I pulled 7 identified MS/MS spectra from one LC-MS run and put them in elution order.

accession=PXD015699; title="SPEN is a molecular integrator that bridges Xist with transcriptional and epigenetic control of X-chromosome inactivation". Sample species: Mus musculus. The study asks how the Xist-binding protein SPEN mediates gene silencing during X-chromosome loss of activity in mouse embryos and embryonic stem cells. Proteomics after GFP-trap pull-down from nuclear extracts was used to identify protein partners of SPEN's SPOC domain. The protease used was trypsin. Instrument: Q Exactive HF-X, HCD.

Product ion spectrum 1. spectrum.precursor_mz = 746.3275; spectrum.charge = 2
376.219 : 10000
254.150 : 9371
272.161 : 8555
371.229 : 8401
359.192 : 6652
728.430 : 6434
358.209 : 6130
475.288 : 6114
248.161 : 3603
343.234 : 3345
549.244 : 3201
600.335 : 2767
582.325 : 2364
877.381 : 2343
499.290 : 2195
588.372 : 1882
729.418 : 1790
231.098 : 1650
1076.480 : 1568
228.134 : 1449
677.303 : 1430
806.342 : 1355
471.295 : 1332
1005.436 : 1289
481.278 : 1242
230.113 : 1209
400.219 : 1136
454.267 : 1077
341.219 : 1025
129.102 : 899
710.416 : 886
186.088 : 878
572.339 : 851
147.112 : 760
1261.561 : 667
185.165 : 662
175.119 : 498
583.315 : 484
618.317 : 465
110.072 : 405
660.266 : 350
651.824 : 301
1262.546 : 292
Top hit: TEGQAQAEQPSCSR
Confidence: fairly high, 90%
Modified residues: none
Cleavages seen: 8 of 13
From protein: RNA-binding motif protein, X-linked 2 (Rbmx2, Q8R0F5)
Species: Mus musculus
Ions assigned:
175.119: y1+
231.098: b2+
549.244: y5+
677.303: y6+
806.342: y7+
877.381: y8+
1005.436: y9+
1076.480: y10+
1261.561: y12+

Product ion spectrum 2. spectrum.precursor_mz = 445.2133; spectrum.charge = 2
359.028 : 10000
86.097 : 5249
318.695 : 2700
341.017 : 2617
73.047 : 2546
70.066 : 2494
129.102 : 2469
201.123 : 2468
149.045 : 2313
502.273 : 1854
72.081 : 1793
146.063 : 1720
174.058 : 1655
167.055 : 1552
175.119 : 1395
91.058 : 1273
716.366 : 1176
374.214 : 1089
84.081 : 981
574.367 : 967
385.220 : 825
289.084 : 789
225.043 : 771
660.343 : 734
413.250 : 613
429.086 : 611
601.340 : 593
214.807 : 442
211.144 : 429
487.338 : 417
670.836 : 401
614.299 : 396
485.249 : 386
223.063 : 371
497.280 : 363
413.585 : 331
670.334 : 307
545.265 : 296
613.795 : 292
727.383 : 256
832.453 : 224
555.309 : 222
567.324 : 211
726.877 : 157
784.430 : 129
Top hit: [Acetyl]-MDVQAQR
Confidence: high, 99%
Modified residues: acetylation on the N-terminus
Cleavages seen: 5 of 6
Ions assigned:
72.081: immonium V
146.063: a1+
174.058: b1+
175.119: y1+
289.084: b2+
374.214: y3+
485.249: y4-NH3+
502.273: y4+
601.340: y5+
716.366: y6+

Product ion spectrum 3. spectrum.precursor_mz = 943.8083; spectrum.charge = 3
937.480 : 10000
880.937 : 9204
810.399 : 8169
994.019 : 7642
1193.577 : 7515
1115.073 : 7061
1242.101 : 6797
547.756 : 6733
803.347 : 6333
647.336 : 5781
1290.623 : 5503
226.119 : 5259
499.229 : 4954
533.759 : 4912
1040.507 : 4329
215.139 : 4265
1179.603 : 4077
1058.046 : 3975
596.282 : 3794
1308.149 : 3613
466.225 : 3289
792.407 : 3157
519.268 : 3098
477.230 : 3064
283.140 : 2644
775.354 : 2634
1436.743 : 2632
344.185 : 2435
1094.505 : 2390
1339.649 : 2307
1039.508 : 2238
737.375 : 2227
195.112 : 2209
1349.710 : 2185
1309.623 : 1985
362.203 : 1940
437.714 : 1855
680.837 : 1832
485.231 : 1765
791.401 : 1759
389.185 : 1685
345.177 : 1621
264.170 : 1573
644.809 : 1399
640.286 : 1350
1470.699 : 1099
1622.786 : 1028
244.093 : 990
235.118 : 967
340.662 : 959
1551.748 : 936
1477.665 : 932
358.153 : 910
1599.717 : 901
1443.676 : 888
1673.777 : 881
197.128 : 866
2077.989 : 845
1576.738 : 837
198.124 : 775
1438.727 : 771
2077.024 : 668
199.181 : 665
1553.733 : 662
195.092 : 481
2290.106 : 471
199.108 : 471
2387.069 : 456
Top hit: TLEEQNQLLSAELGGLRAQSGDASWR
Confidence: fairly high, 90%
Modified residues: none
Cleavages seen: 10 of 25
From protein: Nestin (Nes, Q6P5H2)
Species: Mus musculus
Ions assigned:
197.128: b2-H2O+
215.139: b2+
244.093: int(GDA)
344.185: b3+
519.268: y4+
680.837: y13++
737.375: y14++
880.937: y17++
937.480: y18++
994.019: y19++
1058.046: y20++
1115.073: y21++
1308.149: y24++
1339.649: b12-NH3+
Probable second peptide in the scan: YGPQYGHPPPPPPPPDYGPHADSPVLMVYGLDQSK (4+), giving y3+ 362.203, y4+ 477.230, y6+ 647.336, b7+ 803.347, y7+ 810.399, y9+ 1040.507, b10+ 1094.505, y12+ 1349.710, y13+ 1436.743

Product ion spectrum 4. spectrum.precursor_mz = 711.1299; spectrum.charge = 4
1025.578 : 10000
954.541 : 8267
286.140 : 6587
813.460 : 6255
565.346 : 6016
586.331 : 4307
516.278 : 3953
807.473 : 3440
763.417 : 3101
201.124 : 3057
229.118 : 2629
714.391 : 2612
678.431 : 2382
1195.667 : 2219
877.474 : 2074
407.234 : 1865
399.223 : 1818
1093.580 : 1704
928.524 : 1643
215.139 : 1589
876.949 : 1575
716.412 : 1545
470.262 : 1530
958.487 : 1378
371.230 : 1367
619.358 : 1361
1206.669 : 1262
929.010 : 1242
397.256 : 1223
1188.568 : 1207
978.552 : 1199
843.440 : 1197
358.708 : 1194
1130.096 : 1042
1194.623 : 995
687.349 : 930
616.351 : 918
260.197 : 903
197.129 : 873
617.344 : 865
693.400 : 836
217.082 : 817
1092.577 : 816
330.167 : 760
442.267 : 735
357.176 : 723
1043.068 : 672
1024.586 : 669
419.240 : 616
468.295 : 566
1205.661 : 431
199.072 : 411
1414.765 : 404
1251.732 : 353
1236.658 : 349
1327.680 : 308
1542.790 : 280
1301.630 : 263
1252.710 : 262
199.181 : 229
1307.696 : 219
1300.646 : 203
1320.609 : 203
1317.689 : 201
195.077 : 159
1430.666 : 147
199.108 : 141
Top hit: KPEKEEFFHQELPLYIPPPIFSR
Confidence: fairly high, 90%
Modified residues: none
Cleavages seen: 6 of 22
From protein: General transcription factor 3C polypeptide 5 (Gtf3c5, Q8R2T8)
Species: Mus musculus
Ions assigned:
358.708: y6++
407.234: y7++
619.358: y5+
716.412: y6+
813.460: y7+
876.949: b14++
958.487: b15++
1300.646: b10+

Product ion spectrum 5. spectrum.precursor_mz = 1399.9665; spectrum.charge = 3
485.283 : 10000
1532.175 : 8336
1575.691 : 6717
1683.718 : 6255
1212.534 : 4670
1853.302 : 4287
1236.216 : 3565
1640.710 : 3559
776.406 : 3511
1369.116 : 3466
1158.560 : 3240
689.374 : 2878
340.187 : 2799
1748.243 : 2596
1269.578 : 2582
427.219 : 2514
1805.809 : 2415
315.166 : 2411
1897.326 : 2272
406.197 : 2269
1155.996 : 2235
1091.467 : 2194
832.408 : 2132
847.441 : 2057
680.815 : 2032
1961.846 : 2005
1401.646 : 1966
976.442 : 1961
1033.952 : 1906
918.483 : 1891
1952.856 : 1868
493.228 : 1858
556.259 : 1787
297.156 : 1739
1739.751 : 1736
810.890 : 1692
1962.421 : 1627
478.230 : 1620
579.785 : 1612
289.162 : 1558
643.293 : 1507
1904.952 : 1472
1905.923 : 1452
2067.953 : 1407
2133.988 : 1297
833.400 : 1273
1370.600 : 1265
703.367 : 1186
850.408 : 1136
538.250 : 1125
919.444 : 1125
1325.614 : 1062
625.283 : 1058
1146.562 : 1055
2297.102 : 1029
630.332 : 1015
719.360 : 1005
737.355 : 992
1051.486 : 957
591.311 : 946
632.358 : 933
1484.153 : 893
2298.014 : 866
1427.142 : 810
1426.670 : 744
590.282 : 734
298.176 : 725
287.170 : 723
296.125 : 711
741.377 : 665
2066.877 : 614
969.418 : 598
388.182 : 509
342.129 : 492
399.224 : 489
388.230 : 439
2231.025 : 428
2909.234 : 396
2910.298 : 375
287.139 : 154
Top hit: YIESPLESESPNDSLILEDDSEDFISDNREENQNVR
Confidence: high, 99%
Modified residues: none
Cleavages seen: 21 of 35
From protein: M-phase phosphoprotein 8 (Mphosph8, Q3TYA6)
Species: Mus musculus
Ions assigned:
298.176: int(SPL)
340.187: int(PLE)
388.182: b3-H2O+
388.230: y3+
406.197: b3+
427.219: int(IESP)
493.228: b4+
556.259: int(PLESE)
579.785: y9++
590.282: b5+
630.332: y5+
643.293: int(PLESES)
680.815: y11++
703.367: b6+
737.355: y12++
810.890: y13++
832.408: b7+
919.444: b8+
976.442: y16++
1033.952: y17++
1091.467: y18++
1155.996: y19++
1158.560: y9+
1212.534: y20++
1325.614: y22++
1369.116: y23++
1532.175: y26++
1575.691: y27++
1739.751: y30-NH3++
1897.326: b33-NH3++
1952.856: y34-NH3++

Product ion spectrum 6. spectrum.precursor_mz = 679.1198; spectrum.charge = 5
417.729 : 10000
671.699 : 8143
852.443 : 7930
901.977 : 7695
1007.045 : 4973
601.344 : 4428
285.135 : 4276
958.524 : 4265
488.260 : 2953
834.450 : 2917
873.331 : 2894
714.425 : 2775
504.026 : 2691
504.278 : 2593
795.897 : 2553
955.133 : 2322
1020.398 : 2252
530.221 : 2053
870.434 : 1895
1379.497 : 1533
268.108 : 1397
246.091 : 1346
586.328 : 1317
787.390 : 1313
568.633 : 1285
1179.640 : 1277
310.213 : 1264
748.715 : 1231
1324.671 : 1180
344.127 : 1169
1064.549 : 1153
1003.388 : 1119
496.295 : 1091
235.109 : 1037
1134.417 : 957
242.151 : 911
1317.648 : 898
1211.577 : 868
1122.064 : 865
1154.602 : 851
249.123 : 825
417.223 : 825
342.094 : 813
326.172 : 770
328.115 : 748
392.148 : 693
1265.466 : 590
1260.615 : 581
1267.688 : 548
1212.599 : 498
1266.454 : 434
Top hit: NMFHPMDFEDDPLVLNEIREDLRVECSK
Confidence: fairly high, 90%
Modified residues: none
Cleavages seen: 13 of 27
From protein: 17S U2 SnRNP complex component HTATSF1 (Htatsf1, Q8BGC0)
Species: Mus musculus
Ions assigned:
246.091: b2+
285.135: int(FH)
310.213: int(PLV)
326.172: int(DPL)
328.115: int(DDP)
344.127: int(PMD)
392.148: int(DFE)
417.729: y7++
530.221: b4+
568.633: y14+++
671.699: y17+++
787.390: y13-NH3++
795.897: y13++
834.450: y7+
852.443: y14++
873.331: b7+
901.977: y15++
958.524: y16++
1003.388: b8-NH3+
1007.045: y17++
1020.398: b8+
1064.549: y18++
1122.064: y19++
1317.648: y22++
1379.497: b11+

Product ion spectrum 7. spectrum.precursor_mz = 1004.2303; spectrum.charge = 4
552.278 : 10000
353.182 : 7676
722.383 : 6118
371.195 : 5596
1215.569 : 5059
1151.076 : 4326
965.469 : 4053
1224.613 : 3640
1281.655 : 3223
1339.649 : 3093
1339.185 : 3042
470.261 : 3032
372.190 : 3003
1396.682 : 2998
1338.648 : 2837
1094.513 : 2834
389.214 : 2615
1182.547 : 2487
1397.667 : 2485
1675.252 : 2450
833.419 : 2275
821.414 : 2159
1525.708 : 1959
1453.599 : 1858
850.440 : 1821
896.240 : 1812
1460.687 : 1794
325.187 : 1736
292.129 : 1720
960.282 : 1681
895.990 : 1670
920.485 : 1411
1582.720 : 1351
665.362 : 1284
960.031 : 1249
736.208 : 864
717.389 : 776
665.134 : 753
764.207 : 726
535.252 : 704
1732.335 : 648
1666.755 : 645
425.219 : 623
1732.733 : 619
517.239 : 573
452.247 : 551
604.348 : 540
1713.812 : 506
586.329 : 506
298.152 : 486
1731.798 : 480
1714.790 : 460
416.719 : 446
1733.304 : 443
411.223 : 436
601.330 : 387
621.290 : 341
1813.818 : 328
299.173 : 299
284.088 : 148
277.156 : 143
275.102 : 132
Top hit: [Acetyl]-AGTVVLDDVELREAQRDYLDFLDDEEDQGIYQNK
Confidence: fairly high, 90%
Modified residues: acetylation on the N-terminus
Cleavages seen: 13 of 33
From protein: DNA replication licensing factor MCM3 (Mcm3, P25206)
Species: Mus musculus
Ions assigned:
277.156: int(YL)
292.129: int(YQ)
299.173: int(QGI)
353.182: b4-H2O+
371.195: b4+
372.190: y3-NH3+
389.214: y3+
452.247: b5-H2O+
470.261: b5+
535.252: y4-NH3+
552.278: y4+
665.362: y5+
722.383: y6+
833.419: y7-NH3+
850.440: y7+
965.469: y8+
1094.513: y9+
1151.076: b20++
1224.613: b21++
1338.648: b23++
1453.599: y12+
1460.687: b25++
1582.720: b27++
1666.755: b29-NH3++
1675.252: b29++
1731.798: b30++
1813.818: y30-NH3++